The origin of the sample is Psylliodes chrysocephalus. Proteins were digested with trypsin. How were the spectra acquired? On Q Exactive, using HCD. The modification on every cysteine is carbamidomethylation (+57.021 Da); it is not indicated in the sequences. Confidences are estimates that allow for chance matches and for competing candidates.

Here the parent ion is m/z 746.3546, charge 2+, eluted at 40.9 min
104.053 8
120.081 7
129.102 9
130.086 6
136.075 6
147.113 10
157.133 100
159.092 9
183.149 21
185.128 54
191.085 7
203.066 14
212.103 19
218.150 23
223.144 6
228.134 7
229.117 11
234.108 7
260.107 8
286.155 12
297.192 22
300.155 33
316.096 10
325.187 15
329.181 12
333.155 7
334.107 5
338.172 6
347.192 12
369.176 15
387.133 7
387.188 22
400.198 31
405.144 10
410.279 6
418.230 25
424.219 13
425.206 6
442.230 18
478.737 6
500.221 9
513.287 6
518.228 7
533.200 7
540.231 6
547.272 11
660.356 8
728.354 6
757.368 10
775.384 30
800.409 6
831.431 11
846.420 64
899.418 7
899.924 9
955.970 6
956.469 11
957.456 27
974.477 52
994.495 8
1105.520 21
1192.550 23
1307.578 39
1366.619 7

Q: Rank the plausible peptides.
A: ALDSMQAS(fo)LEAEAK (90%)

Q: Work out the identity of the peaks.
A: y1 147.113, y2 218.150, y3 347.192, y4 418.230, y5 547.272, y6 660.356, y7 775.384, y8 846.420, y9 974.477, y10 1105.520, y11 1192.550, y12 1307.578, b2 185.128, b3 300.155, b4 387.188, b5 518.228, y1-H2O 129.102, y1-NH3 130.086, y3-H2O 329.181, y7-H2O 757.368, y9-H2O 956.469, y9-NH3 957.456, y9-H2O^2 478.737, b4-H2O 369.176, b5-H2O 500.221, a2 157.133, int DS 203.066, int LD 229.117, int MQ 260.107, int DSM-H2O 316.096, int DSM 334.107, Imm-M 104.053

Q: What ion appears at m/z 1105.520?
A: m/z 1105.520 represents y10, namely the last 10 residues (MQASLEAEAK), charge 1+.

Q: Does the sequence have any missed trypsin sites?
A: None present.

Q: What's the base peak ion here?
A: For m/z 157.133, the assignment is a2: the first 2 residues (AL), charge 1+, minus CO.